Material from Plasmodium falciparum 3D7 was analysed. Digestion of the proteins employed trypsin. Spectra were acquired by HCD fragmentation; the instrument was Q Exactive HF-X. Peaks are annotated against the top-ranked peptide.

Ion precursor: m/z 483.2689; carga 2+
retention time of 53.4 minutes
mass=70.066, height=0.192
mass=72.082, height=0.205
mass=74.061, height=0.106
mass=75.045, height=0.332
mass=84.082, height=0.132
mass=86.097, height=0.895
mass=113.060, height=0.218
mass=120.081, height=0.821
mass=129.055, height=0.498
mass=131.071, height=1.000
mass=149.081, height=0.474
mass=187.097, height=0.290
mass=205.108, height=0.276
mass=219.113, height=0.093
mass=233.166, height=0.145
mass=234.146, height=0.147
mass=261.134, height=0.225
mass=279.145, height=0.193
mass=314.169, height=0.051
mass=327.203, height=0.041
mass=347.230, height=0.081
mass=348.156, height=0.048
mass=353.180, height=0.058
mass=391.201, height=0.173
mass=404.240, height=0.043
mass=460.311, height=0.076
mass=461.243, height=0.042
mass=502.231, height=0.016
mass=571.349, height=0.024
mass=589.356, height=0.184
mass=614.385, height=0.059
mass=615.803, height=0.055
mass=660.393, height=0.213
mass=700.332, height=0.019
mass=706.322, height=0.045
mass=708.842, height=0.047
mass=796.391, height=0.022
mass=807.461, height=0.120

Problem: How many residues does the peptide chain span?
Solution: Number of residues: 9.

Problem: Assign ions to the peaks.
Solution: 86.097 Imm-L/I, 120.081 Imm-F, 660.393 y6, 589.356 y5, 234.146 y2, 84.082 Imm-K-NH3, 807.461 y7, 74.061 Imm-T, 347.230 y3, 460.311 y4, 314.169 int AEI, 348.156 int FAE, 404.240 y7++, 461.243 int FAEI, 571.349 y5-H2O

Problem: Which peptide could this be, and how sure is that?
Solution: GTFAEILSK (prob. 99%)

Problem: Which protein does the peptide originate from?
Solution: GTP:AMP phosphotransferase (GAK, Q8I1T1), residues 14 to 22.

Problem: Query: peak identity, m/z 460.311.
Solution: You are looking at y4 at m/z 460.311, which corresponds to the last 4 residues (ILSK), charge 1+.

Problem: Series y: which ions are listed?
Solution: y2, y3, y4, y5, y6 and y7.